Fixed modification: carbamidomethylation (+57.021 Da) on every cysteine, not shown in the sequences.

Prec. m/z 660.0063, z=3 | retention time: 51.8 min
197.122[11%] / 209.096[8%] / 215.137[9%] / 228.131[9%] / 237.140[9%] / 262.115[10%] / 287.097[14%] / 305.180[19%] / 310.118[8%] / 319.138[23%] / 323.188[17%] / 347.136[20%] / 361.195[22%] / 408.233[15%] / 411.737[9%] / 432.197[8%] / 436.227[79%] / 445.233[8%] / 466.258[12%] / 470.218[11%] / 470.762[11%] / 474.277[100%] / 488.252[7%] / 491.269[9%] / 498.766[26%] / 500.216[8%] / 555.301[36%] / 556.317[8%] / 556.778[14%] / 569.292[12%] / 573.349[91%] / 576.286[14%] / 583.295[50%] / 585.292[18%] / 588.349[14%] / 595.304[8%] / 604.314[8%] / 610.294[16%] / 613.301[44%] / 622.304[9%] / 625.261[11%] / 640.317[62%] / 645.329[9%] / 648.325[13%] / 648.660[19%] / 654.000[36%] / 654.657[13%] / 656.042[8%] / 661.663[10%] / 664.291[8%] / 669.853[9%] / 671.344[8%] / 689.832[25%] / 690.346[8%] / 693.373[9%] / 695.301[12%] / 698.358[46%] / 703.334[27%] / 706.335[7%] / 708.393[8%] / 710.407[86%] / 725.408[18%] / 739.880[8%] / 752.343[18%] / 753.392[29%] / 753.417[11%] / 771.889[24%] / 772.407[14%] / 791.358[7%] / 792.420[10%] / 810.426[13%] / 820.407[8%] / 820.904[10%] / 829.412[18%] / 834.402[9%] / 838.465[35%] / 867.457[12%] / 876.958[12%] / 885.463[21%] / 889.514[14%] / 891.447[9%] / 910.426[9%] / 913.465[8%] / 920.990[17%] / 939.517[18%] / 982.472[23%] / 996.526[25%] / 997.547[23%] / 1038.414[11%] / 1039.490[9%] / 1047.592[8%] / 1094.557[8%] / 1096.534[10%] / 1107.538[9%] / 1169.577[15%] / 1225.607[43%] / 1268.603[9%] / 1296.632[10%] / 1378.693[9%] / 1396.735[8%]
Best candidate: HALNFGIGGDGTQHVLWR (confidence 99%)
Elemental formula: C89H132N28O24 | Calculated monoisotopic mass: 1976.9969 Da | Precursor mass error: +0.1 ppm | Intensity explained: 64% | Cleavages seen: 15 of 17 | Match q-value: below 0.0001 | Protein match: Platelet-activating factor acetylhydrolase IB subunit alpha1 (PAFAH1B3, Q15102) | Measured neutral mass: 1976.997 Da | Peptide ends: one end was not made by the enzyme
Peak identities:
int(NF)	262.115
int(GGDG)	287.097
int(NFG)	319.138
y2	361.195
a4	408.233
b4	436.227
y3	474.277
y8++	498.766
a5	555.301
y4-NH3	556.317
y4	573.349
y10-NH3++	576.286
b5	583.295
y11++	613.301
b6-H2O	622.304
b6	640.317
p-H2O+++	654.000
y12++	669.853
y5-NH3	693.373
y13++	698.358
b14++	703.334
y5	710.407
a7	725.408
b7	753.392
y14++	771.889
b8-H2O	792.420
b8	810.426
y15-NH3++	820.407
y15-NH3++ 13C	820.904
y6	838.465
b9	867.457
y16-NH3++	876.958
y16++	885.463
y17++	920.990
y7	939.517
b10	982.472
y8	996.526
b11	1039.490
y9-NH3	1094.557
y11	1225.607
b13	1268.603
y13-NH3	1378.693

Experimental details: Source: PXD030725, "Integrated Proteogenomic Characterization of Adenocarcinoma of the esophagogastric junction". Sample species: Homo sapiens. The protein sample was treated with trypsin for digestion. Mass spectrometer: autoflex.